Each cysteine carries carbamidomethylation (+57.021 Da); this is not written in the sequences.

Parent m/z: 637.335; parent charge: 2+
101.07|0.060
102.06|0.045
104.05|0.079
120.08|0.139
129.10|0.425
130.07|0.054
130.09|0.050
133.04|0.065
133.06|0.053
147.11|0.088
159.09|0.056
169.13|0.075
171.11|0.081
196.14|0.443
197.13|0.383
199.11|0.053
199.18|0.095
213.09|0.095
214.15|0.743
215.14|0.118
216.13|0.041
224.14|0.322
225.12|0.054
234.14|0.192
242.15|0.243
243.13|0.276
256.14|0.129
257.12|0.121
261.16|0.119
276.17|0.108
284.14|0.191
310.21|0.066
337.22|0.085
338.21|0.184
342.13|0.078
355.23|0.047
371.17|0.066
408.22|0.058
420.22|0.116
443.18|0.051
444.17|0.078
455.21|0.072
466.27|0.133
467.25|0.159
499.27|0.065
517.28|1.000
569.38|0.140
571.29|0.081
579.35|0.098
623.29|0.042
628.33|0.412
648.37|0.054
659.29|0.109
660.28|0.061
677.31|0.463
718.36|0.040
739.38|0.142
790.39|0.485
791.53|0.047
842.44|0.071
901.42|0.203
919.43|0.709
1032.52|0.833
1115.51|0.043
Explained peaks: 147.11 -> y(1) | 234.14 -> y(2) | 420.22 -> y(3) | 517.28 -> y(4) | 677.31 -> y(5) | 790.39 -> y(6) | 919.43 -> y(7) | 1032.52 -> y(8) | 242.15 -> b(2) | 355.23 -> b(3) | 129.10 -> y(1)-H2O | 130.09 -> y(1)-NH3 | 216.13 -> y(2)-H2O | 499.27 -> y(4)-H2O | 659.29 -> y(5)-H2O | 660.28 -> y(5)-NH3 | 901.42 -> y(7)-H2O | 224.14 -> b(2)-H2O | 225.12 -> b(2)-NH3 | 337.22 -> b(3)-H2O | 338.21 -> b(3)-NH3 | 466.27 -> b(4)-H2O | 467.25 -> b(4)-NH3 | 579.35 -> b(5)-H2O | 739.38 -> b(6)-H2O | 101.07 -> a(1) | 214.15 -> a(2) | 628.33 -> parent-H2O^2 | 215.14 -> internal-IE-CO | 243.13 -> internal-IE | 256.14 -> internal-PW-CO | 284.14 -> internal-PW | 371.17 -> internal-PWS | 444.17 -> internal-CPW | 102.06 -> E immonium | 133.04 -> C(cam) immonium | 159.09 -> W immonium
Shortlist:
  QIIELCPWSK (0.99)
PTMs: only the fixed ones
Explained intensity: 76%
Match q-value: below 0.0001
From protein: Glutamine synthetase (SMACR_07837, A0A8S8ZSJ5)
Taxon: Sordaria macrospora
Measured neutral mass: 1272.655 Da
Residues the ladder does not order: Q1-I2
Likely interfering peptide: TPDELFYFKN (2+), giving 133.06 -> y(1) | 199.11 -> b(2) | 261.16 -> y(2) | 408.22 -> y(3) | 443.18 -> b(4) | 571.29 -> y(4) | 718.36 -> y(5)

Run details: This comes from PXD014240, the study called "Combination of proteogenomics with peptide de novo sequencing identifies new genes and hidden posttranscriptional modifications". Sample species: Sordaria macrospora. The sample: strain: R19027 (wild type); genotype: wild type; genome: PRJNA391581; material: mycelium; time: 7 days; medium: BMM liquid medium; method: trypsin digestion, pH 8. The protein sample was treated with trypsin for digestion.